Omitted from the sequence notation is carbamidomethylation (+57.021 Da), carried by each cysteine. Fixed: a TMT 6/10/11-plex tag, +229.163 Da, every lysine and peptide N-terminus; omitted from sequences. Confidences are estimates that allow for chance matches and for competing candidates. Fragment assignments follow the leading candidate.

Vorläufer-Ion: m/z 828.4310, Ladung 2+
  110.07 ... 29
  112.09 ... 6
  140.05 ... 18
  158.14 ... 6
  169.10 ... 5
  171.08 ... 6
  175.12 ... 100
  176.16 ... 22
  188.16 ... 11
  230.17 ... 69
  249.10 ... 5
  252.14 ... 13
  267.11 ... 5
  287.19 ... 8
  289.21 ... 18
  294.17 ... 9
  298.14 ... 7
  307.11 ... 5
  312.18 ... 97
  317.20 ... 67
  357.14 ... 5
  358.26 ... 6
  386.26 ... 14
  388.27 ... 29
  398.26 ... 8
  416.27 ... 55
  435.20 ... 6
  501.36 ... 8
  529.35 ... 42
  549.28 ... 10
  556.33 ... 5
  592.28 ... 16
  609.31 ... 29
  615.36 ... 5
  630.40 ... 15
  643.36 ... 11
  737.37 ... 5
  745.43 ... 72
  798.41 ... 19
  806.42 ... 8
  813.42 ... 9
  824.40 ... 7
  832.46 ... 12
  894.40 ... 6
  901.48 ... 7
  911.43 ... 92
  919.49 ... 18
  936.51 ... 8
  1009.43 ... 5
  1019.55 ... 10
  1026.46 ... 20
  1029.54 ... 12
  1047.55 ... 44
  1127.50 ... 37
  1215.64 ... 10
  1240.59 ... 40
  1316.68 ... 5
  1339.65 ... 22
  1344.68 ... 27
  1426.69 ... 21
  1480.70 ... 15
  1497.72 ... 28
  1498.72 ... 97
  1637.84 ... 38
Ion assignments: 110.07 = imm. H, 112.09 = imm. R-NH3, 169.10 = internal-PA, 175.12 = y1, 230.17 = whole tag, 249.10 = internal-EH-H2O, 267.11 = internal-EH, 289.21 = a1, 294.17 = y2-H2O, 298.14 = internal-PAE, 312.18 = y2, 317.20 = b1, 388.27 = a2, 398.26 = b2-H2O, 416.27 = b2, 435.20 = internal-PAEH, 501.36 = a3, 529.35 = b3, 592.28 = y5-NH3, 609.31 = y5, 630.40 = b4, 737.37 = y6, 745.43 = b5, 824.40 = y7, 832.46 = b6, 894.40 = y8-NH3, 901.48 = b7-H2O, 911.43 = y8, 919.49 = b7, 1009.43 = y9-NH3, 1019.55 = a8, 1026.46 = y9, 1029.54 = b8-H2O, 1047.55 = b8, 1127.50 = y10, 1215.64 = b10, 1240.59 = y11, 1316.68 = a11, 1339.65 = y12, 1344.68 = b11
Sequence: SVLTDSSQPAEHR
Chance of being right: 99%
Chemical formula: C66[13C]4H115N20[15N]O25; Mass error: -0.2 ppm; Cleavages seen: 11 of 12; Taxon: Nematostella vectensis; Neutral mass: 1654.847 Da; Residues the ladder does not order: P9-A10

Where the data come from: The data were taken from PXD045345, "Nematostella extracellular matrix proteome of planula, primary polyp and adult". The biological material was derived from Nematostella vectensis. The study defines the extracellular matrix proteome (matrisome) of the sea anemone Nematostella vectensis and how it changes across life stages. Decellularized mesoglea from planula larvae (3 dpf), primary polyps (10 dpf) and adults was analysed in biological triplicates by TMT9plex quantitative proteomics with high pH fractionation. Recorded for this sample: material: decellularized mesoglea (extracellular matrix). The protease used was trypsin. Tandem mass spectra were obtained on Q Exactive.